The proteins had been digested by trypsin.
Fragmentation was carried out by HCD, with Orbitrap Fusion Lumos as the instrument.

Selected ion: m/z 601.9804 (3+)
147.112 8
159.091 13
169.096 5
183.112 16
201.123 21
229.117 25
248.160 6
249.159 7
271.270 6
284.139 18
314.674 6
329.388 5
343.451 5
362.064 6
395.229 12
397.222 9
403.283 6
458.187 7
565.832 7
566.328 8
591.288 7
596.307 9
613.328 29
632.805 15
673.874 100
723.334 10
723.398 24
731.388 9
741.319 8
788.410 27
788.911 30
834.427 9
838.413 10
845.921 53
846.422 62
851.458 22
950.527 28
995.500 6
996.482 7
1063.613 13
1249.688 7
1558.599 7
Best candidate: IDNDPWLVQKAEFTK
ID confidence: 0.99
Mods: none | Error: -0.5 ppm | Intensity explained: 76% | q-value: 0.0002 | Residues the ladder does not order: K10-E12
Ion assignments:
ion	m/z
y_1	147.112
W immonium	159.091
a_2	201.123
b_2	229.117
y_2	248.160
PW internal	284.139
y_3	395.229
PWL internal	397.222
b_4	458.187
parent-NH3^3+	596.307
y_11^2+	673.874
y_6	723.398
y_12^2+	731.388
b_6	741.319
y_13^2+	788.410
y_13^2+ M+1	788.911
y_7-NH3	834.427
y_14^2+	845.921
y_14^2+ M+1	846.422
y_7	851.458
y_8	950.527
y_9	1063.613
y_10	1249.688